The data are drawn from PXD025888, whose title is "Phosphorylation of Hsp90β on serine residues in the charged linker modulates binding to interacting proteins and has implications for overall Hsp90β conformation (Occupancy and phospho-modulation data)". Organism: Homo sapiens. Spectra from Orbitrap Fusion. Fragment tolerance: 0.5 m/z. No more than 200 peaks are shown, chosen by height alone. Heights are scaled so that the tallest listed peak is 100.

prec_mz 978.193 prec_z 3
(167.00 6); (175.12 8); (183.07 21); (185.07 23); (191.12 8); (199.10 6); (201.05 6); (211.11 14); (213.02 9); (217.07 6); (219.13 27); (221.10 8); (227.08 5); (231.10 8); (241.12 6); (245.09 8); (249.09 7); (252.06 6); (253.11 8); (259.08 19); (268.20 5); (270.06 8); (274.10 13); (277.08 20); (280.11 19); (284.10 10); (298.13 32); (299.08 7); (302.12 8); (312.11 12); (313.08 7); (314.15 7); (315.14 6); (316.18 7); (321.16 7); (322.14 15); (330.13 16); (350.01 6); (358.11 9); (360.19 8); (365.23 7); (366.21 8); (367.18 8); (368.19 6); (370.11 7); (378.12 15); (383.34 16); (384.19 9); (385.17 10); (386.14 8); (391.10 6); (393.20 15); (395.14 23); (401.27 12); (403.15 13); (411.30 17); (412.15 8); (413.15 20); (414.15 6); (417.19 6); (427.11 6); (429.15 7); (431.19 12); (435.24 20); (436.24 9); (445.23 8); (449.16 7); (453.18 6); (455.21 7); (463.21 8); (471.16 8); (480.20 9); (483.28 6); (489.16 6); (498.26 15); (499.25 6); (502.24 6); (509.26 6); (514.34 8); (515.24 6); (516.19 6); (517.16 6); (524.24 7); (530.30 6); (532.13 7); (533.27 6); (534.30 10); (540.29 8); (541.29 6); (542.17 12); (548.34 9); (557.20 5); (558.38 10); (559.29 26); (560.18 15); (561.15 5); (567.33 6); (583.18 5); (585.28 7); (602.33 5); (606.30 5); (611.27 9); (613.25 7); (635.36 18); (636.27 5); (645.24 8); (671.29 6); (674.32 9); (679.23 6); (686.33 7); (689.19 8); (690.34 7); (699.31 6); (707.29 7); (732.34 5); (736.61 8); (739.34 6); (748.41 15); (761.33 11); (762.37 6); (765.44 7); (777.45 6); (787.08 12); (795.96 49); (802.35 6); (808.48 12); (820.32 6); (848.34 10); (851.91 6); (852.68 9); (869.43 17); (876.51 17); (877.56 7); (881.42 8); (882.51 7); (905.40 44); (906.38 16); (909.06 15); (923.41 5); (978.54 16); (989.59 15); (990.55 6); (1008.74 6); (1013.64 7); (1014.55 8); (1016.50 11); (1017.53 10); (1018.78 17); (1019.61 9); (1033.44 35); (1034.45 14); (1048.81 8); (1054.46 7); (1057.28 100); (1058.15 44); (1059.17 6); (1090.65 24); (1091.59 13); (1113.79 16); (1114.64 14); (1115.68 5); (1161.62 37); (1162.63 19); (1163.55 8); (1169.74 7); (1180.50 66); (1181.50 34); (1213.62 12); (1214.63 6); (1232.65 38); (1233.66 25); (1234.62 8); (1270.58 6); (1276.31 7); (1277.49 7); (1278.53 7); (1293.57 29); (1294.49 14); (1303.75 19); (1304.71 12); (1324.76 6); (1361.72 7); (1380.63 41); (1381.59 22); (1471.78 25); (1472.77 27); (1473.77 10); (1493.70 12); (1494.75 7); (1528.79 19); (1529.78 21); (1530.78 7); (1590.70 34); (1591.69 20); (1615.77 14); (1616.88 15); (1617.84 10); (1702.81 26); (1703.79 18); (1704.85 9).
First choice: EEATFELPSLLSSGPAAAATLQLTVLHR[Label:13C(6)15N(4)]
Certainty: almost certain
Theoretical neutral mass: 2931.5581 Da | Protein's organism: Homo sapiens | Precursor neutral mass: 2931.557 Da
Interpreted peaks: 1057.28 y21 2+, 1232.65 y11, 1161.62 y10, 1472.77 y14 13C, 1702.81 y17, 1233.66 y11 13C, 1471.78 y14, 1090.65 y9, 185.07 y1, 1529.78 y15 13C, 435.24 y3, 413.15 b4-H2O, 259.08 b2, 1162.63 y10 13C, 1528.79 y15, 1303.75 y12, 1703.79 y17 13C, 635.36 y5, 876.51 y7, 330.13 b3, 1113.79 y22 2+, 748.41 y6, 1616.88 y16 13C, 989.59 y8, 322.14 y2, 1615.77 y16, 403.15 a4, 1091.59 y9 13C, 1304.71 y12 13C, 808.48 y16 2+, 431.19 b4, 534.30 y4, 736.61 y14 2+, 689.19 b6-H2O, 302.12 a3, 231.10 a2, 877.56 y7 13C, 707.29 b6, 820.32 b7, 414.15 b4-H2O 13C, 851.91 y17 2+, 417.19 y3-H2O, 990.55 y8 13C, 636.27 y5 13C